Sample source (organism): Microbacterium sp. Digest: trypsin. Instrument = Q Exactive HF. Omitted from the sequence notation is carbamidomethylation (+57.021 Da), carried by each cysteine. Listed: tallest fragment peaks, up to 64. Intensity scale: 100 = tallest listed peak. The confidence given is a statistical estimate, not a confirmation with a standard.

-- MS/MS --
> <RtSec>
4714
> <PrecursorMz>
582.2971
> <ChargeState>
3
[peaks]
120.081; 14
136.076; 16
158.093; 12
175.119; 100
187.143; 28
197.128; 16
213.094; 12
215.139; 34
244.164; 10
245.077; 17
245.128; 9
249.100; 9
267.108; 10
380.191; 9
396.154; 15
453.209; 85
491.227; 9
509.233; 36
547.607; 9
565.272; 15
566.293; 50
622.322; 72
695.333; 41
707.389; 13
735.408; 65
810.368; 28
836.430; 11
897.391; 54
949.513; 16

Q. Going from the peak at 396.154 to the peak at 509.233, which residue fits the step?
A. Between the peaks lies a gap of 113.079, matching leucine or isoleucine (L/I), for which the residue mass is 113.084.

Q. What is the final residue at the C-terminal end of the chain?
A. Arginine (R).

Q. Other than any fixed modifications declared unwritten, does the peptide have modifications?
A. Modifications to report: none.

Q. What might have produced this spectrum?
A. EHELLLLSDEIYDR
Chance of being right: 99%

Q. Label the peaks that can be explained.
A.
- 136.076: imm(Y)
- 158.093: y1-NH3
- 175.119: y1
- 245.077: internal-DE
- 249.100: b2-H2O
- 267.108: b2
- 380.191: internal-HEL
- 396.154: b3
- 453.209: y3
- 491.227: b4-H2O
- 509.233: b4
- 566.293: y4
- 622.322: b5
- 695.333: y5
- 735.408: b6
- 810.368: y6
- 897.391: y7

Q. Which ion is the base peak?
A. The peak at m/z 175.119 belongs to y1, i.e. the last residue (R), charge 1+.

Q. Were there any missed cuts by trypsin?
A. None present.

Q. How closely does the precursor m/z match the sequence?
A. The theoretical value, m/z 582.2966, yields a relative error of +0.9 ppm.